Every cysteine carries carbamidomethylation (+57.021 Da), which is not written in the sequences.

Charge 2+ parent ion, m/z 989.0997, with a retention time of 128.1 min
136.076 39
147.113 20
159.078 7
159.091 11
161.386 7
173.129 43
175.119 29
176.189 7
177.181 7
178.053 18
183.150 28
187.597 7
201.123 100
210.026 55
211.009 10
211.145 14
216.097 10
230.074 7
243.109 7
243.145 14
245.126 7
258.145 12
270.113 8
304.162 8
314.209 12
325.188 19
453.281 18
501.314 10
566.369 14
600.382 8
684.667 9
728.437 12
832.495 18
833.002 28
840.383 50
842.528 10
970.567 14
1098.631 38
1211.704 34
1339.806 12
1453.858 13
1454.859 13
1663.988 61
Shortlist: {"TVIPINKLQELQVNLVR": "99%"}
Elemental formula: C89H157N25O25
Mass error: +3.3 ppm
Bonds covered: 11 of 16
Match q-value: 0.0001
Residues whose order the peaks leave open: T1-V2, P4-I5, E10-L11, N14-V16
Peak identities: 175.12 (y1), 501.31 (y4), 600.38 (y5), 728.44 (y6), 970.57 (y8), 1098.63 (y9), 1211.70 (y10), 1339.81 (y11), 1453.86 (y12), 1663.99 (y14), 832.50 (y14++), 201.12 (b2), 314.21 (b3), 173.13 (a2), 183.15 (int(IP-CO)), 211.15 (int(IP)), 243.15 (int(NK)), 325.19 (int(PIN)), 453.28 (int(PINK)), 566.37 (int(PINKL)), 833.00 (y14++ isotope), 1454.86 (y12 isotope)

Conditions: Origin (species): Homo sapiens. Sample conditions: material: reconstructed human epidermis; treatment: phthalic anhydride (13C). Enzymatic digestion was performed using trypsin. Mass spectrometer: Q Exactive HF.